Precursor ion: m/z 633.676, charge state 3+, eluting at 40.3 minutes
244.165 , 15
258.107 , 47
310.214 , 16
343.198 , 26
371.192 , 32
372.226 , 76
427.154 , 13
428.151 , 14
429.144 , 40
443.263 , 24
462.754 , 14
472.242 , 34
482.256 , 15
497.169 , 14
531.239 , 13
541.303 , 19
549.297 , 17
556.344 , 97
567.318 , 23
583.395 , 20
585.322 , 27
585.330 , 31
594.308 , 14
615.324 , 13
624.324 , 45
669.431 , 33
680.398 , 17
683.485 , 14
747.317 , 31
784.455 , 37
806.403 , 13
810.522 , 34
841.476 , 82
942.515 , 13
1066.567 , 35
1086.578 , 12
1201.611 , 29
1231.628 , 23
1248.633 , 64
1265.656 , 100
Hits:
1. AGEIITIDGSTGDILAGAPK (0.99)
Elemental formula: C82H139N21O30
Calculated mass: 1897.9997 Da
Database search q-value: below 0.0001
Protein: Pyruvate, phosphate dikinase (CCNA_01538, A0A0H3C7L8)
Protein's organism: Caulobacter vibrioides
Precursor neutral mass: 1898.006 Da
Residues the ladder does not order: A1-E3, I5-T6, G9-S10, G17-A18, P19-K20
What each peak is: 244.165: y2, 258.107: b3, 343.198: a4, 371.192: b4, 372.226: y4, 443.263: y5, 462.754: y10-H2O 2+, 556.344: y6, 567.318: b6-H2O, 585.322: b6, 669.431: y7, 680.398: b7-H2O, 784.455: y8, 841.476: y9, 942.515: y10, 1086.578: y12, 1201.611: y13

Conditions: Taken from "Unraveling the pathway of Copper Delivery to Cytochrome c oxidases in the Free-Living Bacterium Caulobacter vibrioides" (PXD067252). Biological source: Caulobacter vibrioides NA1000. The study examines how Caulobacter vibrioides delivers copper to its aa3-type and cbb3-type cytochrome c oxidases, including the roles of the FixI ATPase, the PccA chaperone, CtaG and the outer membrane receptor TccA. Label-free proteomics compared whole-cell proteomes of wild type and Cu-trafficking or oxidase mutants, and of cells grown aerobically or microaerobically in PYE medium. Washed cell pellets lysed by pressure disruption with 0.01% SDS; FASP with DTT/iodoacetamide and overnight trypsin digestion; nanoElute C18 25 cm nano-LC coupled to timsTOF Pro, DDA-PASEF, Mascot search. Experimental condition: strain: NA1000; material: whole cells. The protein sample was treated with trypsin for digestion. Instrument = timsTOF Pro.